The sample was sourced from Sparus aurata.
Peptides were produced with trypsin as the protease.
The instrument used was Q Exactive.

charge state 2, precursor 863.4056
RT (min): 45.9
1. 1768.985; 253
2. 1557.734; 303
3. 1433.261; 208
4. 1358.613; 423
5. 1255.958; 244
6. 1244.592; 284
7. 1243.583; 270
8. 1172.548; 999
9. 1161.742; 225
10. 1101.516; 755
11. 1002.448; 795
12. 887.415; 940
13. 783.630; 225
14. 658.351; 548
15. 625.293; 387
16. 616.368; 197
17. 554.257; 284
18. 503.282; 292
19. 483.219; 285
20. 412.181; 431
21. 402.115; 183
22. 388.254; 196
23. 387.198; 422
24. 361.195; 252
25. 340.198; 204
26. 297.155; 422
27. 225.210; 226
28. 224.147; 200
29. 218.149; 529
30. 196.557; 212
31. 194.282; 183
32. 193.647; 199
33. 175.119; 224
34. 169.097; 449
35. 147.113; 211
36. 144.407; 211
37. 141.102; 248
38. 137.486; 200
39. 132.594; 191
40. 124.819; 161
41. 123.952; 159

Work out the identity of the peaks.
mz,ion
175.119,y1 +R
387.198,y3 +PD
658.351,y6 +ASL
887.415,y9 +GGD
1002.448,y10 +D
1101.516,y11 +V
1172.548,y12 +A
1243.583,y13 +A
1358.613,y14 +D
169.097,b2 +AP
483.219,b5 +AQD
554.257,b6 +A
625.293,b7 +A
141.102,a2
297.155,PAQ internal
412.181,PAQD internal
1244.592,y13+i

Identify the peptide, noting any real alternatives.
APAQDAAVDGGDASLPDR
Assignment confidence: 0.99

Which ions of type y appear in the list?
y1, y3, y6, y9, y10, y11, y12, y13 and y14.

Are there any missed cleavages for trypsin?
None.